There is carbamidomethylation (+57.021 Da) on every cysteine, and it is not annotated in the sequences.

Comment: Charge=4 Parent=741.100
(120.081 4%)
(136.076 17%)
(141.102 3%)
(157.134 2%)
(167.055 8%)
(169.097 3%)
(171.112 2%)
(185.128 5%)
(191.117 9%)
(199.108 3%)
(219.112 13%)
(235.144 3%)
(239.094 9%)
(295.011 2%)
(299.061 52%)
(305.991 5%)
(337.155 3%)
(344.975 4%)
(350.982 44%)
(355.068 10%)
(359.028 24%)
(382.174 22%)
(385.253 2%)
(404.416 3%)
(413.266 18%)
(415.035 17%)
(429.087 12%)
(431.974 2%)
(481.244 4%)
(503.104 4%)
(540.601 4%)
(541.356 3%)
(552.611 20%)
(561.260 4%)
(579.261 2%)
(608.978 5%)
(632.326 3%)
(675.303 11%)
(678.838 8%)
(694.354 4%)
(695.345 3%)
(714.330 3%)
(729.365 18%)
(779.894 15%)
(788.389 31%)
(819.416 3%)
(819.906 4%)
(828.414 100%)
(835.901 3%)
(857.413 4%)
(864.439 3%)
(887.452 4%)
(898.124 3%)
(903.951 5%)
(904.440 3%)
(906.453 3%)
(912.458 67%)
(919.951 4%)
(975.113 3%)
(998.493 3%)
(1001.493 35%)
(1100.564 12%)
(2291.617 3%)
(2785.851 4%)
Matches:
- LAEM[Oxidation]AWTTSMPAPTTTTPEEEERPLR | 0.45
- LAEMAWTTSM[Oxidation]PAPTTTTPEEEERPLR | 0.40
Too few site-determining ions to place the modification firmly.
Taxon: Homo sapiens
Peak assignments (first sequence):
(120.081 4%) = ?
(136.076 17%) = ?
(141.102 3%) = ?
(157.134 2%) = a2+
(167.055 8%) = ?
(169.097 3%) = ?
(171.112 2%) = ?
(185.128 5%) = b2+
(191.117 9%) = ?
(199.108 3%) = ?
(219.112 13%) = ?
(235.144 3%) = ?
(239.094 9%) = ?
(295.011 2%) = ?
(299.061 52%) = ?
(305.991 5%) = ?
(337.155 3%) = ?
(344.975 4%) = ?
(350.982 44%) = ?
(355.068 10%) = ?
(359.028 24%) = ?
(382.174 22%) = ?
(385.253 2%) = y3+
(404.416 3%) = ?
(413.266 18%) = ?
(415.035 17%) = ?
(429.087 12%) = ?
(431.974 2%) = ?
(481.244 4%) = ?
(503.104 4%) = ?
(540.601 4%) = ?
(541.356 3%) = y4+
(552.611 20%) = y14+++
(561.260 4%) = ?
(579.261 2%) = ?
(608.978 5%) = ?
(632.326 3%) = ?
(675.303 11%) = ?
(678.838 8%) = y11++
(694.354 4%) = ?
(695.345 3%) = ?
(714.330 3%) = ?
(729.365 18%) = y12++
(779.894 15%) = y13++
(788.389 31%) = ?
(819.416 3%) = y14-H2O++
(819.906 4%) = y14-NH3++
(828.414 100%) = y14++
(835.901 3%) = ?
(857.413 4%) = ?
(864.439 3%) = ?
(887.452 4%) = ?
(898.124 3%) = ?
(903.951 5%) = y16-NH3++
(904.440 3%) = ?
(906.453 3%) = ?
(912.458 67%) = y16++
(919.951 4%) = ?
(975.113 3%) = ?
(998.493 3%) = ?
(1001.493 35%) = ?
(1100.564 12%) = ?
(2291.617 3%) = ?
(2785.851 4%) = ?

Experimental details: In terms of species, the sample is from Homo sapiens. Protein digestion was performed with trypsin. The fragments were produced by HCD.